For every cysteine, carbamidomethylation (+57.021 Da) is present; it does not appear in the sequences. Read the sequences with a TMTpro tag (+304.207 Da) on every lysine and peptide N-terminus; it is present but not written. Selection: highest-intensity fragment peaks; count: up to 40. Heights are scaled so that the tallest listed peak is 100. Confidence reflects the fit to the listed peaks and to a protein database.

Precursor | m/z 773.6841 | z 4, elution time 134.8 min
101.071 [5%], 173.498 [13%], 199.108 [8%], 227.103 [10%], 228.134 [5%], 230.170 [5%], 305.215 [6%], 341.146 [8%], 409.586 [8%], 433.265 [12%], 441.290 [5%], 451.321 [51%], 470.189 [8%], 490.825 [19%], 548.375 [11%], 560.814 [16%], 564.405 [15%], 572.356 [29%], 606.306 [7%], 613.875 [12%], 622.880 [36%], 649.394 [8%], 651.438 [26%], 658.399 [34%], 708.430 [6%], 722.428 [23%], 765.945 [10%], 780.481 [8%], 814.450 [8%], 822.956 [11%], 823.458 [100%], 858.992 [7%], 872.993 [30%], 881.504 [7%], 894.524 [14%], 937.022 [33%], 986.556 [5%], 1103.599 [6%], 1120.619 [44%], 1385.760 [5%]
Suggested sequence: KGSVYTAQSDVQVPENESIK - 0.99
Modified residues: only the fixed ones | Formula: C117[13C]21H226N28[15N]6O44 | Calculated monoisotopic mass: 3090.7019 Da | Matched intensity: 86% | Source protein: Junctional adhesion molecule A (F11r, O88792) | Protein positions: 27-46 | Observed mass: 3090.707 Da
Explained peaks: imm(Q) 101.071 | int. PE-CO 199.108 | int. PE 227.103 | int. VQ 228.134 | whole tag 305.215 | int. PEN 341.146 | b3²⁺ 441.290 | y1 451.321 | int. PENE 470.189 | b4²⁺ 490.825 | y7²⁺ 560.814 | y2 564.405 | b5²⁺ 572.356 | b6-H2O²⁺ 613.875 | b6²⁺ 622.880 | b7-H2O²⁺ 649.394 | y3 651.438 | b7²⁺ 658.399 | b8²⁺ 722.428 | b9²⁺ 765.945 | y4 780.481 | b10-H2O²⁺ 814.450 | b10²⁺ 823.458 | b11²⁺ 872.993 | y5 894.524 | b12²⁺ 937.022 | b13²⁺ 986.556 | y7-NH3 1103.599 | y7 1120.619

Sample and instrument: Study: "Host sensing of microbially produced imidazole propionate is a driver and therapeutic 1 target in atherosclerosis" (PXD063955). Sample: Mus musculus. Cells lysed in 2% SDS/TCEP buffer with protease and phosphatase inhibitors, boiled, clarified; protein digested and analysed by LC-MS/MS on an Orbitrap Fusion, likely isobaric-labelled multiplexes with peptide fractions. Protease used: trypsin. Instrument used: Orbitrap Fusion. Fragmentation used: HCD.